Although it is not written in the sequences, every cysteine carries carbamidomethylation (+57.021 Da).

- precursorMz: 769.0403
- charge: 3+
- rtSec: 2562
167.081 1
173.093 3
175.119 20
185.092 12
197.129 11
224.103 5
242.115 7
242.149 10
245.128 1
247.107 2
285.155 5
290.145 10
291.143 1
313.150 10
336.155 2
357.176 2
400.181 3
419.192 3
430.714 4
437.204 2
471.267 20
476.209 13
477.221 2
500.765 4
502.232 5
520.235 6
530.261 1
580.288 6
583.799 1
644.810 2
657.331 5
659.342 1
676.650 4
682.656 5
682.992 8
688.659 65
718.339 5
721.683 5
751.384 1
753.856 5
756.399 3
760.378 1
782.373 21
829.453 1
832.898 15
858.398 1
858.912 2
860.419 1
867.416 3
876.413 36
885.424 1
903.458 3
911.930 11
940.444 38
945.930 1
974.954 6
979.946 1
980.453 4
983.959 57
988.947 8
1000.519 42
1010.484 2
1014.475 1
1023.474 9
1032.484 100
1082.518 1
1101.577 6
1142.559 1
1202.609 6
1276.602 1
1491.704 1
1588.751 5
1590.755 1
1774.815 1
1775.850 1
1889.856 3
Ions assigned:
ion	m/z
y1 +R	175.119
y2 +D	290.145
y3 +E	419.192
y4 +G	476.209
y7 +LRD	860.419
y7²⁺	430.714
y10²⁺ +AVE	580.288
y11²⁺ +E	644.810
y12²⁺ +F	718.339
y13²⁺ +A	753.856
y14²⁺ +G	782.373
y15²⁺ +T	832.898
y16²⁺ +S	876.413
y17²⁺ +A	911.930
y18²⁺ +G	940.444
y19²⁺ +S	983.959
y20²⁺ +P	1032.484
y20³⁺	688.659
y21³⁺ +V	721.683
b3 +AAV	242.149
y19-H2O²⁺	974.954
y20-H2O²⁺	1023.474
int PS-H2O	167.081
int PS	185.092
int VP	197.129
int PSG-H2O	224.103
int PSG	242.115
int PSGA	313.150
int PSGAS	400.181
Rank 1: AAVPSGASTGAFEAVELRDGEDR (0.99)
Modified residues: none
Matched intensity: 73%
Backbone bonds with an ion: 17 of 22
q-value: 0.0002
Protein match: Enolase (eno, Q0RCG8)
Position in protein: 35-57
Precursor neutral mass: 2304.099 Da
Residues whose order the peaks leave open: A14-E16, L17-D19

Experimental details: Organism of origin: Frankia alni. Sample details: strain: ACN14a. Digestion enzyme: trypsin. The instrument used was Q Exactive HF.